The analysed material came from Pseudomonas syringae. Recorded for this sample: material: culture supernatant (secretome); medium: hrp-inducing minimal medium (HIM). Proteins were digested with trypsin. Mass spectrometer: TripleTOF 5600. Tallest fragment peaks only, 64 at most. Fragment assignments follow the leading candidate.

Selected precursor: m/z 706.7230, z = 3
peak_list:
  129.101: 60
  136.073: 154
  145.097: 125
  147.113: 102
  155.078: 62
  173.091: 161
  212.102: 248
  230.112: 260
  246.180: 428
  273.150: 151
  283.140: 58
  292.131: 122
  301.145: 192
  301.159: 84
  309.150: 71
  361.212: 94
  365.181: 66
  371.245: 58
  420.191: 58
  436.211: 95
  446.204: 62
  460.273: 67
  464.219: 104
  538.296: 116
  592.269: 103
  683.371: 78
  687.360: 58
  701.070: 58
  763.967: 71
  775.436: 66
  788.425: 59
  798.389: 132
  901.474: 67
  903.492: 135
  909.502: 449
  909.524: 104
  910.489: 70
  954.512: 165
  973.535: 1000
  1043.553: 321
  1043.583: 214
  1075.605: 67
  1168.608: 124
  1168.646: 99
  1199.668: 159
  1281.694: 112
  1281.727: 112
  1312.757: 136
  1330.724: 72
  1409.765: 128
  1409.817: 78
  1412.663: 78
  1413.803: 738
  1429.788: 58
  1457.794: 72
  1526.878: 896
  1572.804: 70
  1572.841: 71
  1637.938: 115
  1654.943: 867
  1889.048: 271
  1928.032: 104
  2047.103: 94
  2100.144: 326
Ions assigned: 147.113 -> y(1) +K | 246.180 -> y(2) +V | 361.212 -> y(3) +D | 460.273 -> y(4) +V | 1043.583 -> y(10) | 1199.668 -> y(11) +R | 1312.757 -> y(12) +L | 1413.803 -> y(13) +T | 1526.878 -> y(14) +L | 1654.943 -> y(15) +Q | 909.502 -> y(16)²⁺ +Y | 1889.048 -> y(17) +A | 973.535 -> y(18)²⁺ +G | 2047.103 -> y(19) +T | 173.091 -> b(2) +AT | 230.112 -> b(3) +G | 301.145 -> b(4) +A | 464.219 -> b(5) +Y | 592.269 -> b(6) +Q | 1075.605 -> b(10) | 538.296 -> b(10)²⁺ | 1330.724 -> b(13) +PGT | 129.101 -> y(1)-H2O | 1637.938 -> y(15)-NH3 | 1928.032 -> y(18)-H2O | 212.102 -> b(3)-H2O | 283.140 -> b(4)-H2O | 446.204 -> b(5)-H2O | 901.474 -> b(9)-H2O | 145.097 -> a(2) | 136.073 -> Imm-Y
ID: ATGAYQLTLRPGTNTLVDVK
Probability correct: 0.99
Not ruled out: none in contention
Modified residues: none | Chemical formula: C93H156N26O30 | Precursor mass error: -0.4 ppm